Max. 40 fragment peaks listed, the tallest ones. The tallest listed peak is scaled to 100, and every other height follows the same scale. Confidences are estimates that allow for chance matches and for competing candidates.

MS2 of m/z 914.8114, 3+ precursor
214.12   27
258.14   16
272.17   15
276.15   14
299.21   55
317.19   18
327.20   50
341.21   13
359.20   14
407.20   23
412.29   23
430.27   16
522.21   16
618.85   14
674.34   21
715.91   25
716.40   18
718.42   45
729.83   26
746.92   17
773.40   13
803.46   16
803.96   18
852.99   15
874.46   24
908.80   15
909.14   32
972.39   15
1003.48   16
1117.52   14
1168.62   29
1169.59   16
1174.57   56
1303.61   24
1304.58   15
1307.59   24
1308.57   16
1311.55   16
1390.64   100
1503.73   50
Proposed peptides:
1. RGILTLKYPIEHGIITNWDDMEK [60%]
2. something else [40%]
Measured neutral mass: 2741.412 Da
Fragment ions:
258.14: y2-18
276.15: y2
407.20: y3
522.21: y4
729.83: y12(2+)
852.99: b15(2+)
908.80: precursor-18(3+)
909.14: precursor-17(3+)
1168.62: b20(2+)
1303.61: y11-18
1304.58: y11-17
Likely also present: GVGIISEGNETVEDIAAR (2+), giving b3 214.12, y3 317.19, b4 327.20, y4 430.27, y6 674.34, y8 874.46, y13 1390.64, y14 1503.73

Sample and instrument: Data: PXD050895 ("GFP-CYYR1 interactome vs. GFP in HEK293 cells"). The sample comes from Homo sapiens. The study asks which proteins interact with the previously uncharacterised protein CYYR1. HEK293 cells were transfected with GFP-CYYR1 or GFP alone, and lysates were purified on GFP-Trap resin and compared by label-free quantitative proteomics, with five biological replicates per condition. Peptides were generated by digestion with trypsin. Fragmentation: HCD; instrument: Q Exactive HF-X.